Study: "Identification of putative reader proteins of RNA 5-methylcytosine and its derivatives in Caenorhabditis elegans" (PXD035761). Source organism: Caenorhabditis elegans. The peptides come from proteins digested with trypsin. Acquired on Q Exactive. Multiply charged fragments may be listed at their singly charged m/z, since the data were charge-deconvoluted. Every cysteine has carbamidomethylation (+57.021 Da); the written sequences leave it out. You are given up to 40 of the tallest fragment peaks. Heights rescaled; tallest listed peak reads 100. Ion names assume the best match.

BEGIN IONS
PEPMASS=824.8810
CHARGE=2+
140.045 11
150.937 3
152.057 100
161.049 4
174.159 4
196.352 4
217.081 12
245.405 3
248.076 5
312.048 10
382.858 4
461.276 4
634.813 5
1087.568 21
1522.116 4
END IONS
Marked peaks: b2 217.08, y4 461.28, y10 1087.57
First choice: TDEESPEALTDSLNK (prob. 60%)
Observed mass: 1647.747 Da